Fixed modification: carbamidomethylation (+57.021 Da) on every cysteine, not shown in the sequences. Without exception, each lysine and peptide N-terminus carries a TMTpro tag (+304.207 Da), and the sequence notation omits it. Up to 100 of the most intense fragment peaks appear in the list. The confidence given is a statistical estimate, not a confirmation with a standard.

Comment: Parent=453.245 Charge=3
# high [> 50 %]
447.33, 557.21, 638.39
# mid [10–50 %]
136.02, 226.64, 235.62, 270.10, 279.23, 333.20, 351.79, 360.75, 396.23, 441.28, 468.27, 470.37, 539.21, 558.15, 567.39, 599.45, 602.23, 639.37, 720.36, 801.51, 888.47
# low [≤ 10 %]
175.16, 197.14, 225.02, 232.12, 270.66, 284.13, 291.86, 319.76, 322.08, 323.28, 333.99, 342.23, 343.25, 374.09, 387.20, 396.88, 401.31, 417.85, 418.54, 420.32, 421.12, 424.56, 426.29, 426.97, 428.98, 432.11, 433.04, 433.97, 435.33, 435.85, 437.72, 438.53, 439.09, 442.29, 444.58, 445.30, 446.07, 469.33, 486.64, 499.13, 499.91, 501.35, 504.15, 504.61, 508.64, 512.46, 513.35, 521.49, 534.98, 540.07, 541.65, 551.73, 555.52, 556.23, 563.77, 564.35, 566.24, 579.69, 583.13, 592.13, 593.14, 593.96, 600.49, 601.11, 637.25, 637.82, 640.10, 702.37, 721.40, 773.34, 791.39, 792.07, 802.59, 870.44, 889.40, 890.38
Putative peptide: YVAYSHTGR, almost certain
Molecular formula: C55[13C]7H93N15[15N]2O17
Intensity explained: 65%
Protein: Endoplasmic reticulum-Golgi intermediate compartment protein 1 (Ergic1, Q9DC16)
Protein positions: 216-224
Species: Mus musculus
Precursor neutral mass: 1356.713 Da
What each peak is: b(3) (638.39), y(5) (557.21), prec-H2O^3 (447.33), b(2) (567.39), y(4) (470.37), y(6)^2 (360.75), y(3) (333.20), b(4) (801.51), y(6) (720.36), y(4)^2 (235.62), b(3) 13C (639.37), immonium Y (136.02), y(5)^2 (279.23), b(1) (468.27), y(7)^2 (396.23), b(5) (888.47), y(4)-H2O^2 (226.64), y(6)-H2O^2 (351.79), y(5)-H2O^2 (270.10), y(5) 13C (558.15), b(6)^2 (513.35), y(7) (791.39), y(2) (232.12), y(6) 13C (721.40), b(5) 13C (889.40), b(1) 13C (469.33), b(4) 13C (802.59), y(1) (175.16)

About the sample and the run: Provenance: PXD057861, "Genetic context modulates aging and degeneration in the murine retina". Sample species: Mus musculus. Conditions of this sample: material: retina; mixed conditions: nine mouse strains at 4, 12 and 18 months, both sexes, plus pooled carrier channel. Proteins were proteolysed with trypsin. Spectra were recorded on Orbitrap Eclipse using CID fragmentation. Fragment tolerance: 0.5 m/z.